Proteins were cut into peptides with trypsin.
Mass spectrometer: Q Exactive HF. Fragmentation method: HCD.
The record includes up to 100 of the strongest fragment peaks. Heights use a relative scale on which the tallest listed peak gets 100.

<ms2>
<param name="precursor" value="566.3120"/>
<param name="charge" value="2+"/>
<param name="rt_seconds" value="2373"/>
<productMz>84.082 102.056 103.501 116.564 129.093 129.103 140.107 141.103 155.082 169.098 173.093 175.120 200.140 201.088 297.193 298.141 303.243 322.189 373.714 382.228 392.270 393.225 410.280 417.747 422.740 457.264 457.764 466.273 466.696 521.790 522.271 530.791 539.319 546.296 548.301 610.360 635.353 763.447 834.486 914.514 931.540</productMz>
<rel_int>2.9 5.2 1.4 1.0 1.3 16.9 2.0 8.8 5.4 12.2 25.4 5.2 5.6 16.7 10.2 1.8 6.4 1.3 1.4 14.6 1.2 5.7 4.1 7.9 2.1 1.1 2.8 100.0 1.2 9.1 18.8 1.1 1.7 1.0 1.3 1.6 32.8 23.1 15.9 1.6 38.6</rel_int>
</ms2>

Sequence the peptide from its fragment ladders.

The precursor sits at m/z 566.3120 with charge 2+, so the neutral mass is 1130.609 Da.

y ladder, read from the C-terminal end, beginning with water plus a proton (19.018):
y1 175.120: +156.102 = R
y2 322.189: +147.069 = F
y3 393.225: +71.036 = A
y4 522.271: +129.046 = E
y5 635.353: +113.082 = L/I
y6 763.447: +128.094 = K
y7 834.486: +71.039 = A
y8 931.540: +97.054 = P
End of the y ladder to MH+: 200.08 = perhaps A + E, or C + P (order unknown)

b series from the N-terminal end, starting value H+ (1.007):
b2 201.088: +200.081 = perhaps A + E, or C + P (order unknown)
b3 298.141: +97.053 = P
b(n) 610.360: +312.219 = a gap consistent with R + R

Together the steps give <gap 200.081>PAKLEAFR, with each open stretch written as its mass. L = Leu or Ile.

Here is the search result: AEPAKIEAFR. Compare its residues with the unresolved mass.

200.081: AE, 200.080 by calculation
Peptide mass: 1130.608 Da (calculated).

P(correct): 99%
Identified fragments: 175.12 is y1, 322.19 is y2, 393.23 is y3, 522.27 is y4, 635.35 is y5, 763.45 is y6, 382.23 is y6 2+, 834.49 is y7, 417.75 is y7 2+, 931.54 is y8, 466.27 is y8 2+, 530.79 is y9 2+, 201.09 is b2, 298.14 is b3, 610.36 is b6, 373.71 is y6-NH3 2+, 914.51 is y8-NH3, 457.26 is y8-H2O 2+, 457.76 is y8-NH3 2+, 521.79 is y9-H2O 2+, 173.09 is a2, 141.10 is int. PA-CO, 169.10 is int. PA, 200.14 is int. AK, 297.19 is int. PAK, 410.28 is int. PAKI, 539.32 is int. PAKIE, 84.08 is immonium K-NH3, 102.06 is immonium E